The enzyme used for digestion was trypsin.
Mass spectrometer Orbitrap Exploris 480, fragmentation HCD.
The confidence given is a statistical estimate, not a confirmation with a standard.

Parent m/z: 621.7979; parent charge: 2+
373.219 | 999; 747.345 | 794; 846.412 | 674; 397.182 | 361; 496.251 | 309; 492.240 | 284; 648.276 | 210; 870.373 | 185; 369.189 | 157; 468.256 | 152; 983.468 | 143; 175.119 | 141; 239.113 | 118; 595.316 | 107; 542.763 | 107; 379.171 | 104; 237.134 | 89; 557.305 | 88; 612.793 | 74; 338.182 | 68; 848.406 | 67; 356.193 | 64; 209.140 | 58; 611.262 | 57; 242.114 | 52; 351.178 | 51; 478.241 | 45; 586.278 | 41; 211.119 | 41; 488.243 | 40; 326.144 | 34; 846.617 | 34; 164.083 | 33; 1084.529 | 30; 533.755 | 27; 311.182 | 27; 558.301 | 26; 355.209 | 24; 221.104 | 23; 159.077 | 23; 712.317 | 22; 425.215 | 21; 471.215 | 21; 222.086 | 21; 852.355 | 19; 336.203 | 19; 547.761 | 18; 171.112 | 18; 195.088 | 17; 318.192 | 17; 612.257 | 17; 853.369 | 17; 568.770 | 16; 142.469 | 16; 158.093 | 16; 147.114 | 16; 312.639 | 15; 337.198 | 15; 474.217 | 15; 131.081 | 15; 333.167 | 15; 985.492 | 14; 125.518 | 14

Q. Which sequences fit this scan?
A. ASTHVVC(+57.02)DPTR - firm

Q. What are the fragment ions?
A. 175.119 = y1 | 373.219 = y3 | 488.243 = y4 | 648.276 = y5 | 747.345 = y6 | 846.412 = y7 | 983.468 = y8 | 492.240 = y8(2+) | 1084.529 = y9 | 542.763 = y9(2+) | 586.278 = y10(2+) | 159.077 = b2 | 397.182 = b4 | 496.251 = b5 | 595.316 = b6 | 870.373 = b8 | 158.093 = y1-NH3 | 355.209 = y3-H2O | 356.193 = y3-NH3 | 471.215 = y4-NH3 | 533.755 = y9-H2O(2+) | 242.114 = b3-H2O | 379.171 = b4-H2O | 478.241 = b5-H2O | 131.081 = a2 | 369.189 = a4 | 468.256 = a5 | 612.793 = parent-H2O(2+) | 209.140 = HV-CO internal | 211.119 = TH-CO internal | 221.104 = TH-H2O internal | 237.134 = HV internal | 239.113 = TH internal | 326.144 = STH internal | 336.203 = HVV internal | 338.182 = THV internal | 425.215 = STHV internal

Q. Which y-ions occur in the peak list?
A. y1, y3, y4, y5, y6, y7, y8, y9 and y10.

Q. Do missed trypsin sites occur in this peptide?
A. None present.